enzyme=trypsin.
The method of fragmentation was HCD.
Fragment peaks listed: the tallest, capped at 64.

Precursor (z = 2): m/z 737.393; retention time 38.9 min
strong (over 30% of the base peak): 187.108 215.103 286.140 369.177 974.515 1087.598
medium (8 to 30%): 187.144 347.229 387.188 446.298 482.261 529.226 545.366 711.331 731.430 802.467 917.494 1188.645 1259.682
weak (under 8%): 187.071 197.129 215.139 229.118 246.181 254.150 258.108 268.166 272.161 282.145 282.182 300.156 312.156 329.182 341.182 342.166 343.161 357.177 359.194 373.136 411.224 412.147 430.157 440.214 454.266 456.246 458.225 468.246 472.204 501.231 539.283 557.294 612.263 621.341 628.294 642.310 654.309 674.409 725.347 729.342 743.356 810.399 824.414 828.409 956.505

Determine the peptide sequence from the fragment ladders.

From precursor m/z 737.393 and charge 2+, the neutral mass comes to 1472.771 Da.

y series (read from the C-terminus; start 19.018, water plus a proton):
y2 246.181: +227.163 = a mass that would fit K + V
y3 347.229: +101.048 = T
y4 446.298: +99.069 = V
y5 545.366: +99.068 = V
y6 674.409: +129.043 = E
y7 731.430: +57.021 = G
y8 802.467: +71.037 = A
y9 917.494: +115.027 = D
y10 974.515: +57.021 = G
y11 1087.598: +113.083 = L/I
y12 1188.645: +101.047 = T
y13 1259.682: +71.037 = A
Step from the final y ion to the whole peptide (MH+): 214.10 = a mass that would fit D + V

b ladder (N-terminus first), start = proton (1.007):
b2 215.103: +214.096 = a mass that would fit D + V
b3 286.140: +71.037 = A
b4 387.188: +101.048 = T
b6 557.294: +170.106 = a mass that would fit A + V, or G + L/I
b? 743.356: +186.062 = a mass that would fit W, or A + D, or E + G

Reading, N- to C-terminus: [214.096 Da]ATLGDAGEVVT[227.163 Da] (unresolved stretches are given as masses). I and L are not distinguished.

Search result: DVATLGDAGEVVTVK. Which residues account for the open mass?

DV weighs 214.095, for the gap of 214.096.
VK weighs 227.163, for the gap of 227.163.
Calculated mass 1472.772 Da; observed 1472.771 Da.

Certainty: almost certain, 99%
Peaks accounted for:
246.181: y2
347.229: y3
446.298: y4
545.366: y5
674.409: y6
731.430: y7
802.467: y8
917.494: y9
974.515: y10
1087.598: y11
1188.645: y12
1259.682: y13
215.103: b2
286.140: b3
387.188: b4
557.294: b6
743.356: b8
956.505: y10-18
621.341: y13-18^2+
369.177: b4-18
482.261: b5-18
539.283: b6-18
654.309: b7-18
725.347: b8-18
187.108: a2
359.194: a4
187.071: int(DA)
187.144: int(TL-28)
197.129: int(TL-18)
215.139: int(TL)
229.118: int(EV)
254.150: int(VAT-18)
258.108: int(AGE)
272.161: int(VAT)
357.177: int(LGDA)
373.136: int(DAGE)